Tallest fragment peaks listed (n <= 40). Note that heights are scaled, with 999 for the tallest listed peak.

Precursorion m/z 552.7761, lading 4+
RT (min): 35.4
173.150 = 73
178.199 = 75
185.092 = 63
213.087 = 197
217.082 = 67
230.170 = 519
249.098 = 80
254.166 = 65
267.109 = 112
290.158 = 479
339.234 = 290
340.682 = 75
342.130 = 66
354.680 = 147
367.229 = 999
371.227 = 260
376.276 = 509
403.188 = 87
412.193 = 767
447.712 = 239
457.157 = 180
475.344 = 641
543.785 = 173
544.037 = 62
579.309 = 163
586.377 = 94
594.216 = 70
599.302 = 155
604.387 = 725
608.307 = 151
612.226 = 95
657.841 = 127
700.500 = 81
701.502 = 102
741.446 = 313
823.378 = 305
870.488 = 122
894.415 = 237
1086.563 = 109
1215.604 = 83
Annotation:
  376.276 y1
  475.344 y2
  604.387 y3
  741.446 y4
  371.227 y4^2
  870.488 y5
  1086.563 y7
  543.785 y7^2
  1215.604 y8
  608.307 y8^2
  657.841 y9^2
  367.229 b1
  579.309 b3
  290.158 b3^2
  354.680 b4^2
  823.378 b5
  412.193 b5^2
  894.415 b6
  447.712 b6^2
  586.377 y3-18
  599.302 y8-18^2
  403.188 b5-18^2
  339.234 a1
  185.092 int(PD-28)
  213.087 int(PD)
  217.082 int(ES)
  249.098 int(EH-18)
  267.109 int(EH)
  342.130 int(PDE)
  457.157 int(PDED)
  230.170 cleaved tag
Match: (tmt)-HPDEDAVESEEHEVK(tmt), 0.99
Modified residues: a TMT 6/10/11-plex tag on the N-terminus and a TMT 6/10/11-plex tag on K15
Precursor error: +0.2 ppm
Cleavages seen: 12 of 14
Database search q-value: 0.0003
Source protein: Serine/threonine-protein phosphatase 4 regulatory subunit 2 (Ppp4r2, Q0VGB7)
Position in protein: 232-246
Residues the ladder does not order: P2-D3, S9-E10

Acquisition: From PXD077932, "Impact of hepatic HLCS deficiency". The material is from Mus musculus. Recorded for this sample: run type: fraction series; material: liver; genotype: Hlcs floxed; time: 24 h fasted; tmt mix: eGFP-injected control and iCre-injected Hlcs liver knockout; fraction: 16. Proteolysis: trypsin. Acquisition details: instrument Orbitrap Fusion Lumos, fragmentation HCD.